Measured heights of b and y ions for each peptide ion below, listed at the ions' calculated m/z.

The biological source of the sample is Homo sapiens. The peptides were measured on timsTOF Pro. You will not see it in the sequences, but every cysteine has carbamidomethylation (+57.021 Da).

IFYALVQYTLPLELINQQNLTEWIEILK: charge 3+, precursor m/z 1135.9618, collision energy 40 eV
(373.2809,0.54) = y3
(495.2602,0.99) = b4
(502.3235,0.95) = y4
(608.3442,0.80) = b5
(615.4076,0.76) = y5
(707.4127,0.38) = b6
(1097.6095,1.00) = y18++
(1099.5823,0.76) = b9
(1386.7627,0.68) = y11

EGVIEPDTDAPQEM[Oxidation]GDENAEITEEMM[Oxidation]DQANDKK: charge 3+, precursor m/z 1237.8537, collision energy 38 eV
(286.1397,0.93) = b3
(528.2664,0.80) = b5
(740.3461,0.88) = b7
(818.4003,0.53) = y7
(884.8900,1.00) = y15++
(1027.4579,0.69) = b10
(1343.0516,0.86) = y23++

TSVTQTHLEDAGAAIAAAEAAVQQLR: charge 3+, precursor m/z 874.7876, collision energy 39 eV
(416.2616,0.51) = y3
(499.2511,0.05) = b9++
(528.7935,0.59) = y10++
(544.3202,0.51) = y4
(556.7646,0.88) = b10++
(564.3120,0.43) = y11++
(620.7938,0.63) = b12++
(643.3886,0.64) = y5
(656.3124,0.70) = b13++
(691.8310,0.40) = b14++
(714.4257,0.97) = y6
(748.3730,0.51) = b15++
(783.8915,0.68) = b16++
(785.4628,1.00) = y7
(819.4101,0.49) = b17++
(854.9286,0.42) = b18++
(868.4523,0.32) = b8
(914.5054,0.25) = y8
(919.4500,0.29) = b19++
(985.5425,0.61) = y9
(990.4871,0.36) = b21++
(997.4949,0.23) = b9
(1056.5796,0.55) = y10
(1112.5219,0.25) = b10
(1127.6167,0.30) = y11
(1183.5590,0.27) = b11
(1240.7008,0.29) = y12
(1311.6176,0.13) = b13
(1382.6547,0.22) = b14
(1495.7388,0.19) = b15

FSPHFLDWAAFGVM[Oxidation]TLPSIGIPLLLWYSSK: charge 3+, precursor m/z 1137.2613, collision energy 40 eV
(234.1448,0.38) = y2
(235.1133,0.11) = b4++
(321.1768,0.52) = y3
(484.2402,0.88) = y4
(551.2612,0.43) = b9++
(553.8159,0.34) = y9++
(638.8687,0.31) = y11++
(660.3140,0.04) = b11++
(670.3195,0.59) = y5
(688.8248,0.40) = b12++
(729.3719,0.66) = b6
(738.3589,0.25) = b13++
(783.4036,0.40) = y6
(787.4531,0.38) = y14++
(811.8766,0.69) = b14++
(844.3988,0.38) = b7
(862.4005,0.62) = b15++
(896.4876,0.09) = y7
(918.9425,1.00) = b16++
(967.4689,0.54) = b17++
(968.0366,0.40) = y17++
(1009.5717,0.16) = y8
(1010.9849,0.37) = b18++
(1030.4781,0.13) = b8
(1067.5270,0.49) = b19++
(1096.0377,0.74) = b20++
(1101.5153,0.23) = b9
(1106.6245,0.25) = y9
(1152.5797,0.45) = b21++
(1155.1343,0.33) = y21++
(1172.5524,0.30) = b10
(1219.7085,0.23) = y10
(1276.7300,0.47) = y11
(1319.6207,0.23) = b11
(1370.7322,0.42) = b25++
(1573.8988,0.30) = y14

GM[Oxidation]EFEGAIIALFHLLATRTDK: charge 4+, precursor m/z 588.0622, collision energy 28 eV
(601.3380,0.94) = y10++
(620.3362,0.47) = y5
(657.8801,0.73) = y11++
(693.3986,1.00) = y12++
(738.2763,0.63) = b7
(749.9407,0.19) = y13++
(804.4574,0.41) = y7
(806.4827,0.83) = y14++
(935.0333,0.89) = y17++
(1035.4816,0.34) = b10
(1054.6003,0.53) = y9
(1201.6688,0.07) = y10

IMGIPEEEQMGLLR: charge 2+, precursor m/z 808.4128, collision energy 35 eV
(245.1318,0.50) = b2
(302.1533,1.00) = b3
(415.2374,0.46) = b4
(458.3085,0.36) = y4
(589.3490,0.30) = y5
(717.4076,0.13) = y6
(846.4502,0.32) = y7
(899.4179,0.20) = b8
(975.4928,0.18) = y8
(1104.5354,0.24) = y9
(1201.5881,0.26) = y10
(1371.6937,0.23) = y12